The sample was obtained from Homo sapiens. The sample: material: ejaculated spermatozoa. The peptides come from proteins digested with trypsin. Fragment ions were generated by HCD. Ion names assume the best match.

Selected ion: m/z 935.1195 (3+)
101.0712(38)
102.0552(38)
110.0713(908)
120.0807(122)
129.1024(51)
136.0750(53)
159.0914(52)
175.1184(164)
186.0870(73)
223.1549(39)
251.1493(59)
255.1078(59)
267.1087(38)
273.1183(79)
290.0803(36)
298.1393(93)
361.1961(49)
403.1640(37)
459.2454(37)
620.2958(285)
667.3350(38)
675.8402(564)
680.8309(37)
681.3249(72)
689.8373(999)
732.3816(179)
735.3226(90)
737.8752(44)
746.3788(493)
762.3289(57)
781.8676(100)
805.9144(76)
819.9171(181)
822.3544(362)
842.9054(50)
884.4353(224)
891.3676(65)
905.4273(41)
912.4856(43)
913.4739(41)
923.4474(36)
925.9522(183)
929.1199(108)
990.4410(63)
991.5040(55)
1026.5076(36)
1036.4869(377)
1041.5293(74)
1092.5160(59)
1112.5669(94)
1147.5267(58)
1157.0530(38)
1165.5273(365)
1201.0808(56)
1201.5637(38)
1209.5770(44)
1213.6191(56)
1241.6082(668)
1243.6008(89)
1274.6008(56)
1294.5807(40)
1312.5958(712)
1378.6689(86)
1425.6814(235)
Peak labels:
  175.1184 y1
  361.1961 y2
  620.2958 y4
  735.3226 y5
  822.3544 y6
  1036.4869 y8
  1165.5273 y9
  1312.5958 y10
  1425.6814 y11
  781.8676 y12++
  1209.5770 y19++
  186.0870 b2
  273.1183 b3
  912.4856 b8
  1041.5293 b9
  1112.5669 b10
  1241.6082 b11
  1378.6689 b12
  689.8373 b12++
  746.3788 b13++
  819.9171 b14++
  884.4353 b15++
  991.5040 b17++
  403.1640 y6-NH3++
  1147.5267 y9-H2O
  1294.5807 y10-H2O
  255.1078 b3-H2O
  680.8309 b12-H2O++
  681.3249 b12-NH3++
  925.9522 b16-H2O++
  1026.5076 b18-NH3++
  1213.6191 a11
  929.1199 prec-H2O+++
  223.1549 HL-CO internal
  251.1493 HL internal
  267.1087 EH internal
  101.0712 immonium Q
  102.0552 immonium E
  110.0713 immonium H
  120.0807 immonium F
  159.0914 immonium W
Peptide: ANSIQLREEAEHLFETLSDQMWR 0.99
Molecular formula: C121H187N35O40S
Intensity explained: 81%
Backbone bonds with an ion: 16 of 22
From protein: Tektin-5 (TEKT5, Q96M29)
Species: Homo sapiens
Precursor neutral mass: 2802.337 Da
Residues the ladder does not order: A1-N2, Q5-E8, T16-L17, Q20-M21